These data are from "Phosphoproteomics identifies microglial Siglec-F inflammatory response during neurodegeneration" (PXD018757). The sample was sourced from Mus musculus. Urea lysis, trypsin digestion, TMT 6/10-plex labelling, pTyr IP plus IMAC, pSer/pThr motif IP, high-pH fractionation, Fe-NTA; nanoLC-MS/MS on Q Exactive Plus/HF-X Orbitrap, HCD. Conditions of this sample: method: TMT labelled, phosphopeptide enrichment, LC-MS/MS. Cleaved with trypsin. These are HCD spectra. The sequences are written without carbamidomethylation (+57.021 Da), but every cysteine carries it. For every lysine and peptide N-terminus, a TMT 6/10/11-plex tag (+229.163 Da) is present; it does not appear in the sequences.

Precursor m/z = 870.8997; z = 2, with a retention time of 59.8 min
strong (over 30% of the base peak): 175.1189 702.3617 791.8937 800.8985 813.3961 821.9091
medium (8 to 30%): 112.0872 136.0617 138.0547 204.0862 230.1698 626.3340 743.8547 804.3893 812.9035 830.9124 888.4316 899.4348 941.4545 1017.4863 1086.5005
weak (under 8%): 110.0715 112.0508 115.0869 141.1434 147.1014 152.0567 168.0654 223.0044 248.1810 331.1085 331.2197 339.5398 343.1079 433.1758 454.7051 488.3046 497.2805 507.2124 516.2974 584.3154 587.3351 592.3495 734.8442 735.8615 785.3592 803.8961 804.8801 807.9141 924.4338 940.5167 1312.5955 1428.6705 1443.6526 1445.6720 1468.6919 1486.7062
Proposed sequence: GTQADWES(ph)PERR (confidence 0.99)
Precursor error: +1.0 ppm | Matched intensity: 45% | Bonds covered: 6 of 11 | Protein match: Voltage-dependent R-type calcium channel subunit alpha-1E (Cacna1e, Q61290) | Organism: Mus musculus | Precursor neutral mass: 1739.785 Da | Order not fixed by the main ion series: G1-Q3, W6-E7, S8-E10
Interpreted peaks: 175.1189 -> y1, 331.2197 -> y2, 516.2974 -> b3, 587.3351 -> b4, 702.3617 -> b5, 1017.4863 -> b7, 626.3340 -> y5-H3PO4, 941.4545 -> y7-H3PO4, 1086.5005 -> b8-H3PO4, 1312.5955 -> b10-H3PO4, 1468.6919 -> b11-H3PO4, 488.3046 -> a3, 821.9091 -> precursor-H3PO4++, 112.0872 -> imm R-NH3, 230.1698 -> whole tag